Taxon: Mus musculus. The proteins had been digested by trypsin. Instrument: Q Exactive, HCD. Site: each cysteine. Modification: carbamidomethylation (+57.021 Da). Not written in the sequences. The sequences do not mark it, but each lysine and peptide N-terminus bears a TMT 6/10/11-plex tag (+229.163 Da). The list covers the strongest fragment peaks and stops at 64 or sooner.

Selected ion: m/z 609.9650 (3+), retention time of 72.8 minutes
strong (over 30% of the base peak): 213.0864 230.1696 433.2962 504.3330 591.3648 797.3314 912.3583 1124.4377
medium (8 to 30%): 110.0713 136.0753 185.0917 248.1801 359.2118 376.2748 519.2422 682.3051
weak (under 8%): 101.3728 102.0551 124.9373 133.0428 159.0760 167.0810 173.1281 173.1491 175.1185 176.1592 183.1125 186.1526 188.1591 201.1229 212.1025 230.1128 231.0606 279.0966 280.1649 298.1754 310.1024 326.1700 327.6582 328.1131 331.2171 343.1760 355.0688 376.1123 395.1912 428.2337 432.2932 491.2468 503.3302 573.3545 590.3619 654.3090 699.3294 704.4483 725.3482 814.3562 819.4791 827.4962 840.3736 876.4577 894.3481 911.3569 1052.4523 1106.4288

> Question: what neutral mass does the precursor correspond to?
Computed: 1826.873 Da. Method: (m/z − 1.00728) × 3.

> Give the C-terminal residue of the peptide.
Lysine (K)

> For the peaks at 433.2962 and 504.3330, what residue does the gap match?
They sit 71.0368 apart, and that matches alanine (A) (residue mass 71.0371).

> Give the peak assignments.
  376.2748 y1 +K
  433.2962 y2 +G
  504.3330 y3 +A
  591.3648 y4 +S
  704.4483 y5 +I
  819.4791 y6 +D
  359.2118 b1 +E
  519.2422 b2 +C
  682.3051 b3 +Y
  797.3314 b4 +D
  912.3583 b5 +D
  1124.4377 b7 +PD
  573.3545 y4-H2O
  894.3481 b5-H2O
  1106.4288 b7-H2O
  331.2171 a1
  491.2468 a2
  654.3090 a3
  159.0760 internal SA
  173.1281 internal IS-CO
  183.1125 internal IS-H2O
  185.0917 internal DP-CO
  201.1229 internal IS
  213.0864 internal DP
  231.0606 internal DD
  279.0966 internal YD
  326.1700 internal PDI
  328.1131 internal DDP
  102.0551 imm E
  133.0428 imm C(cam)
  136.0753 imm Y
  230.1696 intact tag

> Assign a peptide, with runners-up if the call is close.
ECYDDPDISAGK
P(correct): 99%
Other contenders: none in contention

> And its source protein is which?
Ubiquitin carboxyl-terminal hydrolase CYLD (Cyld, Q80TQ2), residues 797 to 808.